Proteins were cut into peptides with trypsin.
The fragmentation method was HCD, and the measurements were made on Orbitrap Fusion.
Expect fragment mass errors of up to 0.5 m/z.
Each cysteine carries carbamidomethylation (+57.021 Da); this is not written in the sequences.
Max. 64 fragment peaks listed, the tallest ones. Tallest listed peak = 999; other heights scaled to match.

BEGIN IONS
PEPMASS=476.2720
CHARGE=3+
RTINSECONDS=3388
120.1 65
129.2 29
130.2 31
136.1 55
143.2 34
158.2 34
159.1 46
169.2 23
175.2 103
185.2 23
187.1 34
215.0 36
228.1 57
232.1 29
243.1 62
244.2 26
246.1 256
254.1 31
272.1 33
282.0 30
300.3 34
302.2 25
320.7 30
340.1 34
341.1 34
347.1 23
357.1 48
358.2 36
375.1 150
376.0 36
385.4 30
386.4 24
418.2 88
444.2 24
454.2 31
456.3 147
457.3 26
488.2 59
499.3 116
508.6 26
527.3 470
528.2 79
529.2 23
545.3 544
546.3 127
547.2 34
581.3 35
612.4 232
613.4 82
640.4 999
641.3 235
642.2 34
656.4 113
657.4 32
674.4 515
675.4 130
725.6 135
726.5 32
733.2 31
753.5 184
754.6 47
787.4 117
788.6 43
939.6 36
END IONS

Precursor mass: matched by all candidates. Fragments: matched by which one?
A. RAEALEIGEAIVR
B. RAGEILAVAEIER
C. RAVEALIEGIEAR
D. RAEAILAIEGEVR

Result: C, RAVEALIEGIEAR.

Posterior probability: 0.99
Peak annotations: 129.2 = a1, 175.2 = y1, 246.1 = y2, 320.7 = b6++, 357.1 = y3-H2O, 375.1 = y3, 376.0 = y3 M+1, 456.3 = b4, 457.3 = b4 M+1, 488.2 = y4, 499.3 = a5, 527.3 = b5, 528.2 = b5 M+1, 545.3 = y5, 546.3 = y5 M+1, 612.4 = a6, 640.4 = b6, 641.3 = b6 M+1, 674.4 = y6, 675.4 = y6 M+1, 753.5 = b7, 754.6 = b7 M+1, 787.4 = y7, 788.6 = y7 M+1, 939.6 = b9